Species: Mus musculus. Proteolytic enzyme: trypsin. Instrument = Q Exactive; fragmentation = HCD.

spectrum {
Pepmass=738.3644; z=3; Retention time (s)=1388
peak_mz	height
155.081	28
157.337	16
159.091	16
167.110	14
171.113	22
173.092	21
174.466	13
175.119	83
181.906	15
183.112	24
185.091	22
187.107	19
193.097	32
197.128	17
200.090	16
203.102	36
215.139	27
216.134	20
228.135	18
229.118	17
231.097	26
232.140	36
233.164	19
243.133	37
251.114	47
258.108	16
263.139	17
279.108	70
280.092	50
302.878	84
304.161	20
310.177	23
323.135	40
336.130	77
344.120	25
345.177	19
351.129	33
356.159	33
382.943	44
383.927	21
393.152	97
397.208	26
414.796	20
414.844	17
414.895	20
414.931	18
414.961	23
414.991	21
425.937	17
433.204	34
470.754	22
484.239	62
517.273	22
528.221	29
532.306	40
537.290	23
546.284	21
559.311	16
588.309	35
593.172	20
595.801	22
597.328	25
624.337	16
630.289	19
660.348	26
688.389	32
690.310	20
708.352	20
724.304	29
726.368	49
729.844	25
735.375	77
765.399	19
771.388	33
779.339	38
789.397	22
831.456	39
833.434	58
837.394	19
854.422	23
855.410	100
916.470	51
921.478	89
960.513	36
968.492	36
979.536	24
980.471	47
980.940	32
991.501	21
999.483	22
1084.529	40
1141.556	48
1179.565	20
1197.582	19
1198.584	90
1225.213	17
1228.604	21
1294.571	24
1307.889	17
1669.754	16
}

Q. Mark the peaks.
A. {"y2 +YK": 310.177, "y3 +S": 397.208, "y4 +S": 484.239, "y5 +I": 597.328, "y6 +Q[+0.9840]": 726.368, "y7 +E": 855.410, "y8 +I": 968.492, "y17^2+": 999.483, "b2 +SK": 216.134, "b3 +E": 345.177, "b3^2+": 173.092, "b5 +LT": 559.311, "b7 +TE": 789.397, "y6-H2O": 708.352, "y7-H2O": 837.394, "y11-NH3": 1294.571, "b7-H2O": 771.388}

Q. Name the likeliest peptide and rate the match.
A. SKELTTEIDNNIEQ[+0.9840]ISSYK [99%]

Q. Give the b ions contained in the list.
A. b2, b3, b5 and b7.

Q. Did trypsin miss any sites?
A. The peptide has 1, after K2.

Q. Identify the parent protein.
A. Keratin, type I cytoskeletal 10 (KRT10, P13645, Homo sapiens), residues 344 to 362.